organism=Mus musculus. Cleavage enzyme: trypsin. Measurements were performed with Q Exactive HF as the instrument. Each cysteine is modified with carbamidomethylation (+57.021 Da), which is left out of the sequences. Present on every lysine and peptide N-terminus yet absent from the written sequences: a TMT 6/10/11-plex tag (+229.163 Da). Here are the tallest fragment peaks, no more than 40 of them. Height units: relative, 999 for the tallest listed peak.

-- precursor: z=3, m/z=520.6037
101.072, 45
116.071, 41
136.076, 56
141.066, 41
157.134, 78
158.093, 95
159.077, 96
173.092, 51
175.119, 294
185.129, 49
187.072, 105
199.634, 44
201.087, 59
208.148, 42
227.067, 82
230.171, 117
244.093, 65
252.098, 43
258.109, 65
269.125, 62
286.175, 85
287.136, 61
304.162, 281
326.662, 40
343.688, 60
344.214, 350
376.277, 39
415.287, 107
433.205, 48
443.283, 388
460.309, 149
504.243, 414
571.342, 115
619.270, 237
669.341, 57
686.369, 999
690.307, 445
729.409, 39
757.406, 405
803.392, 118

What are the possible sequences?
NVQDAIADAEQ[+0.9840]R (99%)

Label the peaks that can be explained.
- imm. Q, 101.072
- int. AI-28, 157.134
- y(1)-17, 158.093
- int. DA-28, 159.077
- int. AE-28, 173.092
- y(1), 175.119
- int. AI, 185.129
- int. DA, 187.072
- int. AE, 201.087
- tag ion, 230.171
- int. QD, 244.093
- int. ADA, 258.109
- y(2)-17, 287.136
- y(2), 304.162
- b(1), 344.214
- a(2), 415.287
- y(3), 433.205
- b(2), 443.283
- y(4), 504.243
- b(3), 571.342
- y(5), 619.270
- b(4)-17, 669.341
- b(4), 686.369
- y(6), 690.307
- a(5), 729.409
- b(5), 757.406
- y(7), 803.392

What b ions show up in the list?
b1, b2, b3, b4 and b5.

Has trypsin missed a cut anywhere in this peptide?
None were missed.